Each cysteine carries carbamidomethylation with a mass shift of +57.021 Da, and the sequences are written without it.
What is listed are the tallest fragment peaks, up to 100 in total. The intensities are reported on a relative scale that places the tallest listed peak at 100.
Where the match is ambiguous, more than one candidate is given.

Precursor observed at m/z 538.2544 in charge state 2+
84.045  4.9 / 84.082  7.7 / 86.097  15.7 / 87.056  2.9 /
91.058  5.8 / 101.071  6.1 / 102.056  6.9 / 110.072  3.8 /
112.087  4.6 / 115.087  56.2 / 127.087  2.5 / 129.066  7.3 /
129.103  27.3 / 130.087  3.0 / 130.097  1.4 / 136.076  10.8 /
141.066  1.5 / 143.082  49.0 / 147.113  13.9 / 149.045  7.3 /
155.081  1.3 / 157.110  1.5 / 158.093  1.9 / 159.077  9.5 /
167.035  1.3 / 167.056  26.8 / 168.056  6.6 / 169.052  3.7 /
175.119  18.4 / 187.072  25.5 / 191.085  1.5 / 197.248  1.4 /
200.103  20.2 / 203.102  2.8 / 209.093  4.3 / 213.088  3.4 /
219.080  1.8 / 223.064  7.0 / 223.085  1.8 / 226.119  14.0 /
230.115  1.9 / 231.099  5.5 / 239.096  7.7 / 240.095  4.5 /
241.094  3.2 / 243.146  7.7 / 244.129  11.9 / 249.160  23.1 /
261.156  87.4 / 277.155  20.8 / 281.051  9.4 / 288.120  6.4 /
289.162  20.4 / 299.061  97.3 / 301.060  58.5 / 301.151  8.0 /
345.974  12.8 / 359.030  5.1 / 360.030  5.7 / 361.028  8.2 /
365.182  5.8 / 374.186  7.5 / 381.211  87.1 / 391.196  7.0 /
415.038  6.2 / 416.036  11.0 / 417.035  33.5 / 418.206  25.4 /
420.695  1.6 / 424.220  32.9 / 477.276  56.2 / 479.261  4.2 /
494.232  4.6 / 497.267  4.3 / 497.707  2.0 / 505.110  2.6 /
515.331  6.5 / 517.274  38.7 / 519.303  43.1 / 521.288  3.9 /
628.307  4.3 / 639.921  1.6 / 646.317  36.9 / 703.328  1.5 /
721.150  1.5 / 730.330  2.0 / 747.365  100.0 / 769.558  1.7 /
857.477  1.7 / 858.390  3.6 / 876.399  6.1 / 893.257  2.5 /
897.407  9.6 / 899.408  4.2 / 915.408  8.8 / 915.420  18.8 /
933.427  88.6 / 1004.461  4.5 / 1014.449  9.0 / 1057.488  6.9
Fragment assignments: 175.119 [y1 +R], 289.162 [y2 +N], 418.206 [y3 +E], 517.274 [y4 +V], 646.317 [y5 +E], 747.365 [y6 +T], 374.186 [y6(2+)], 876.399 [y7 +E], 933.427 [y8 +G], 1004.461 [y9 +A], 143.082 [b2 +AA], 200.103 [b3 +G], 157.110 [y1-H2O], 158.093 [y1-NH3], 628.307 [y5-H2O], 365.182 [y6-H2O(2+)], 858.390 [y7-H2O], 915.420 [y8-H2O], 115.087 [a2], 288.120 [internal GET], 84.045 [E-H2O immonium], 87.056 [N immonium], 102.056 [E immonium], 112.087 [R-NH3 immonium]
Top hit: AAGETEVENR (99%)
Molecular formula: C42H70N14O19
Calculated mass: 1074.4942 Da
Cleavages seen: 9 of 9
Taxon: Enterobacter cloacae
Precursor neutral mass: 1074.494 Da

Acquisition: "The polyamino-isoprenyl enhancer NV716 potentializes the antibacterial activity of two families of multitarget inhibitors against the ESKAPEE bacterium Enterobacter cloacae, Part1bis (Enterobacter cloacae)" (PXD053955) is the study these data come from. The analysed material came from Enterobacter cloacae. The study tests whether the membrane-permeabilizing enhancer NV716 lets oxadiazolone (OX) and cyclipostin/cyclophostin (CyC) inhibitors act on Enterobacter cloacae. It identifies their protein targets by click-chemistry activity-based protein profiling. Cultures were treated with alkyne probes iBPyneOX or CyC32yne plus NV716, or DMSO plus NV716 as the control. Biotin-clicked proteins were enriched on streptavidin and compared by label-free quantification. Sample conditions: strain: ATCC 23355; material: cell lysate; extract: streptavidin enrichment of click-labelled proteins. Protease for the digest: trypsin. Spectra from Q Exactive Plus. Peaks come from MaxQuant's processed lists, in which most multiply charged fragments are given as 1+.